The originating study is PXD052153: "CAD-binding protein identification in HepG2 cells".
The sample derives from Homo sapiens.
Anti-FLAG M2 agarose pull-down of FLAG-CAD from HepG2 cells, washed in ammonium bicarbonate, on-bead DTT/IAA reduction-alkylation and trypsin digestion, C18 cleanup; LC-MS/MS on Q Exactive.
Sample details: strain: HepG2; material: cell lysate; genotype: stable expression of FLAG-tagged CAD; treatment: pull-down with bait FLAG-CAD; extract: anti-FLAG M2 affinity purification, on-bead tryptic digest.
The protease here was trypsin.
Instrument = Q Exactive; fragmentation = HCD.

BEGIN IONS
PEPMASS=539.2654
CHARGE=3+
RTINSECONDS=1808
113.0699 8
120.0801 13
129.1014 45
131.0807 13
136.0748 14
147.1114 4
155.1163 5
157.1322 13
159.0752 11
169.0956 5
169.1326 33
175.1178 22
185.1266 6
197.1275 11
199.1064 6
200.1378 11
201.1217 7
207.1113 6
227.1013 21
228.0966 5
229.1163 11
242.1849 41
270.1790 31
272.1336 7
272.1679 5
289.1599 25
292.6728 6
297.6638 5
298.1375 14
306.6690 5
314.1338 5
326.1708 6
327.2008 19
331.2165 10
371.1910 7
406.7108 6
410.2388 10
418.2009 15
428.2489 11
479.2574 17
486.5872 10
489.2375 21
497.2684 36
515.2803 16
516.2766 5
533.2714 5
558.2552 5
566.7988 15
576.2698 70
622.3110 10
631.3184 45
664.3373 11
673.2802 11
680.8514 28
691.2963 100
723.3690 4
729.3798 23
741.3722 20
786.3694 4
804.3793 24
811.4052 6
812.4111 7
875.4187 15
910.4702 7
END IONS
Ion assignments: 175.1178 [y1 +R] | 289.1599 [y2 +N] | 418.2009 [y3 +E] | 489.2375 [y4 +A] | 576.2698 [y5 +S] | 691.2963 [y6 +D] | 804.3793 [y7 +I] | 875.4187 [y8 +A] | 270.1790 [b2 +(cam)-VL] | 327.2008 [b3 +G] | 428.2489 [b4 +T] | 515.2803 [b5 +S] | 741.3722 [b7 +PE] | 812.4111 [b8 +A] | 272.1336 [y2-NH3] | 558.2552 [y5-H2O] | 673.2802 [y6-H2O] | 786.3694 [y7-H2O] | 410.2388 [b4-H2O] | 497.2684 [b5-H2O] | 723.3690 [b7-H2O] | 129.1014 [a1] | 242.1849 [a2] | 131.0807 [internal GT-CO] | 157.1322 [internal AI-CO] | 159.0752 [internal GT] | 185.1266 [internal AI] | 199.1064 [internal PE-CO] | 201.1217 [internal ID-CO] | 227.1013 [internal PE] | 229.1163 [internal ID] | 298.1375 [internal PEA] | 314.1338 [internal SPE]
Candidates:
1) (cam)-VLGTSPEAIDSAENR (leaning, 70%)